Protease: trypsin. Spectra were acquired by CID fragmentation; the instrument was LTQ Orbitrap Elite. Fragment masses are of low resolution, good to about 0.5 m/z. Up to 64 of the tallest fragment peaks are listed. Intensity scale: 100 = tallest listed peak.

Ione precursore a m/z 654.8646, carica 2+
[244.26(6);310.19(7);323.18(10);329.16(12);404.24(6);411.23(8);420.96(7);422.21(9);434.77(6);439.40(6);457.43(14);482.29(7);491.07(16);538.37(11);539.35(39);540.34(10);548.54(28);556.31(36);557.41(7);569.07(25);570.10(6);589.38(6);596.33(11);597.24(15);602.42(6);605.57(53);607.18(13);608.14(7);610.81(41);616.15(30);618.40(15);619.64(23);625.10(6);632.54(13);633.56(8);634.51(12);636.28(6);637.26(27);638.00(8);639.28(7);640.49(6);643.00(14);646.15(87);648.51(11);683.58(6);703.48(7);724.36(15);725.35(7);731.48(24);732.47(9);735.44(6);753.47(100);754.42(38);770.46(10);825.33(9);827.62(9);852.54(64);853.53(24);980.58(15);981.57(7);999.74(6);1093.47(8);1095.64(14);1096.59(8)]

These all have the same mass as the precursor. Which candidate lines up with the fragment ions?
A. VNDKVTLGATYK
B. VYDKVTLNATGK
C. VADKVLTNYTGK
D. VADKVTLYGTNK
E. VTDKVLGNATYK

VNDKVTLGATYK (A). How many b and y ions does each candidate match? 17 for A, 1 for B, 4 for C, 2 for D and 8 for E.

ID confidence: 99%
Marked peaks:
* 753.47 = y7
* 646.15 = precursor-H2O++
* 852.54 = y8
* 605.57 = y11++
* 539.35 = y5
* 754.42 = y7 isotope
* 556.31 = b5
* 548.54 = y10++
* 853.53 = y8 isotope
* 491.07 = y9++
* 980.58 = y9
* 1095.64 = y10
* 457.43 = b4
* 329.16 = b3
* 538.37 = b5-H2O
* 770.46 = b7
* 540.34 = y5 isotope
* 827.62 = b8
* 1096.59 = y10 isotope
* 411.23 = y3
* 310.19 = y2
* 557.41 = b5 isotope
* 482.29 = y4
* 735.44 = y7-H2O
* 999.74 = b10
* 439.40 = b4-H2O